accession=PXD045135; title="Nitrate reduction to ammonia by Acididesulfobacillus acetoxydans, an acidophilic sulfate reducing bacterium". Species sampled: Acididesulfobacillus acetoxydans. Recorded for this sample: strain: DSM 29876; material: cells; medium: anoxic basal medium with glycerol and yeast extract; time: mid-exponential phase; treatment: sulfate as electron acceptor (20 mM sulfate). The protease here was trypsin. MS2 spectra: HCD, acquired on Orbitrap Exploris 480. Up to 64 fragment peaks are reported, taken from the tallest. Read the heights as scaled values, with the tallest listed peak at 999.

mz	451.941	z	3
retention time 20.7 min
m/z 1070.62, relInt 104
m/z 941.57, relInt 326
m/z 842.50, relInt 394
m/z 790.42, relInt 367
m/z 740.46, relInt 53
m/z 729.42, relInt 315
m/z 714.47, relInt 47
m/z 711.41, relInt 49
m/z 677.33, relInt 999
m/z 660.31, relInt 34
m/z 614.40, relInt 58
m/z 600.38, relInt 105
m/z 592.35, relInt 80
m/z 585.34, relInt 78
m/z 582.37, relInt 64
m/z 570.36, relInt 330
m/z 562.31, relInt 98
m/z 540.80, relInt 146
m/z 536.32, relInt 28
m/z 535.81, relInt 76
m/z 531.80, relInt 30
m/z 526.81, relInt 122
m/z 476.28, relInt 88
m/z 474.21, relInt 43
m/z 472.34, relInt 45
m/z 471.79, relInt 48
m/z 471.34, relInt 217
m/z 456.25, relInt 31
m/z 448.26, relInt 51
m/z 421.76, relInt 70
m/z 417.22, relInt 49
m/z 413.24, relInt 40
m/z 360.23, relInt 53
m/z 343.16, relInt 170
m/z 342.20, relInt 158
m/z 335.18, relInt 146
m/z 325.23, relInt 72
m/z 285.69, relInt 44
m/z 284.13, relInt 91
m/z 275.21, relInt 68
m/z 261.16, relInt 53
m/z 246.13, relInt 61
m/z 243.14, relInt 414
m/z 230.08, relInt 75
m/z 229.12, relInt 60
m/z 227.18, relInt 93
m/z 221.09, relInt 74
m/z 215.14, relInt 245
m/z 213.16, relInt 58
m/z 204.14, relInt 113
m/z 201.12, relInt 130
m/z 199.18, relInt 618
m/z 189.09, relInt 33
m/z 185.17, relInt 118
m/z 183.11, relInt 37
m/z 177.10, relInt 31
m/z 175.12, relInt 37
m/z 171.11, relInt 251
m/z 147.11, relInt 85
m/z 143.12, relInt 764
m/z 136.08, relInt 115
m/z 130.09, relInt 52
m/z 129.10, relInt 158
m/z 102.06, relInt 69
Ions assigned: 102.06 imm E | 129.10 y1-H2O | 130.09 y1-NH3 | 143.12 a2 | 147.11 y1 | 171.11 b2 | 275.21 y2 | 325.23 int PVK | 342.20 int VIE | 413.24 b4 | 526.81 y9-H2O^2 | 535.81 y9^2 | 582.37 y5-H2O | 592.35 y10^2 | 600.38 y5 | 711.41 y6-H2O | 729.42 y6 | 842.50 y7 | 941.57 y8 | 1070.62 y9
Putative peptide: AVIEVLEEPVKK
Est. probability: 99%
Mods: none; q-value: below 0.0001; Taxon: Acididesulfobacillus acetoxydans; Measured neutral mass: 1352.801 Da; Stretches of unproven order: A1-V2, E8-V10